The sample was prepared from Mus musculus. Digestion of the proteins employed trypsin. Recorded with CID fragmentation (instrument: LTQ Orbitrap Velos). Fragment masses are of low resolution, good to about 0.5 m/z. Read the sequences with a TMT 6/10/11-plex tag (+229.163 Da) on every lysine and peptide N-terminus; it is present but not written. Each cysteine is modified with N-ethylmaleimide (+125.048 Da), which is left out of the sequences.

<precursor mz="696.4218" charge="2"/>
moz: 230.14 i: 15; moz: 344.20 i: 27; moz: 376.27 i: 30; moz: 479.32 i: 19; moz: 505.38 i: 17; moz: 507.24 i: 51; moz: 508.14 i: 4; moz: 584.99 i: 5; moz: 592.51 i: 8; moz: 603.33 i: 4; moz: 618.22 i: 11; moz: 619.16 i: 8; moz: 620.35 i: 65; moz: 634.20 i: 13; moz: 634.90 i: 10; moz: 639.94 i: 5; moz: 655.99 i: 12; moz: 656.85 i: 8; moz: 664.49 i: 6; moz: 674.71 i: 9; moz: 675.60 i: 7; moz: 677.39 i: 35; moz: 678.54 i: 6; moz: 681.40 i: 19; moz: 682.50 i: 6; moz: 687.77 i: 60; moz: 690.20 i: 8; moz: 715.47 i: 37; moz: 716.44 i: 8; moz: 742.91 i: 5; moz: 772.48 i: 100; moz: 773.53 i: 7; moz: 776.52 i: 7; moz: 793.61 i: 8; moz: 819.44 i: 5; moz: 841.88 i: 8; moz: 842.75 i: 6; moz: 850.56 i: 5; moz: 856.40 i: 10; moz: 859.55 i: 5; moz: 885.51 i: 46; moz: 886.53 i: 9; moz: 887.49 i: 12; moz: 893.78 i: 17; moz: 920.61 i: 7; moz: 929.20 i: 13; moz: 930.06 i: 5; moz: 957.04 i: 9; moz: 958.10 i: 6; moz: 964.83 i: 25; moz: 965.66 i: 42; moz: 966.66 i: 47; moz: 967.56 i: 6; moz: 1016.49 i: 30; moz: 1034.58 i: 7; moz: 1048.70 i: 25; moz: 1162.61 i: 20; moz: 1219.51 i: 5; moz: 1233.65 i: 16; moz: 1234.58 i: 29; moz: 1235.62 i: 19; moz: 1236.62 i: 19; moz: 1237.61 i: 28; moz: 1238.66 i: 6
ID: NYLGPIEK
Chance of being right: 99%
Close rivals: -
PTMs: only the fixed ones
Monoisotopic mass: 1390.8226 Da
Error: +4.6 ppm
Matched intensity: 54%
Bonds covered: 6 of 7
Organism: Mus musculus
Observed mass: 1390.829 Da
Peak assignments:
moz: 230.14 i: 15 ann: ?; moz: 344.20 i: 27 ann: b1; moz: 376.27 i: 30 ann: y1; moz: 479.32 i: 19 ann: a2; moz: 505.38 i: 17 ann: y2; moz: 507.24 i: 51 ann: b2; moz: 508.14 i: 4 ann: b2 isotope; moz: 584.99 i: 5 ann: ?; moz: 592.51 i: 8 ann: a3; moz: 603.33 i: 4 ann: b3-17; moz: 618.22 i: 11 ann: ?; moz: 619.16 i: 8 ann: ?; moz: 620.35 i: 65 ann: b3; moz: 634.20 i: 13 ann: ?; moz: 634.90 i: 10 ann: ?; moz: 639.94 i: 5 ann: ?; moz: 655.99 i: 12 ann: ?; moz: 656.85 i: 8 ann: ?; moz: 664.49 i: 6 ann: ?; moz: 674.71 i: 9 ann: ?; moz: 675.60 i: 7 ann: ?; moz: 677.39 i: 35 ann: b4; moz: 678.54 i: 6 ann: b4 isotope; moz: 681.40 i: 19 ann: ?; moz: 682.50 i: 6 ann: ?; moz: 687.77 i: 60 ann: precursor-18^2; moz: 690.20 i: 8 ann: ?; moz: 715.47 i: 37 ann: y4; moz: 716.44 i: 8 ann: y4 isotope; moz: 742.91 i: 5 ann: ?; moz: 772.48 i: 100 ann: y5; moz: 773.53 i: 7 ann: y5 isotope; moz: 776.52 i: 7 ann: ?; moz: 793.61 i: 8 ann: ?; moz: 819.44 i: 5 ann: ?; moz: 841.88 i: 8 ann: ?; moz: 842.75 i: 6 ann: ?; moz: 850.56 i: 5 ann: ?; moz: 856.40 i: 10 ann: ?; moz: 859.55 i: 5 ann: a6; moz: 885.51 i: 46 ann: y6; moz: 886.53 i: 9 ann: y6 isotope; moz: 887.49 i: 12 ann: b6; moz: 893.78 i: 17 ann: ?; moz: 920.61 i: 7 ann: ?; moz: 929.20 i: 13 ann: ?; moz: 930.06 i: 5 ann: ?; moz: 957.04 i: 9 ann: ?; moz: 958.10 i: 6 ann: ?; moz: 964.83 i: 25 ann: ?; moz: 965.66 i: 42 ann: ?; moz: 966.66 i: 47 ann: ?; moz: 967.56 i: 6 ann: ?; moz: 1016.49 i: 30 ann: b7; moz: 1034.58 i: 7 ann: ?; moz: 1048.70 i: 25 ann: y7; moz: 1162.61 i: 20 ann: ?; moz: 1219.51 i: 5 ann: ?; moz: 1233.65 i: 16 ann: ?; moz: 1234.58 i: 29 ann: ?; moz: 1235.62 i: 19 ann: ?; moz: 1236.62 i: 19 ann: ?; moz: 1237.61 i: 28 ann: ?; moz: 1238.66 i: 6 ann: ?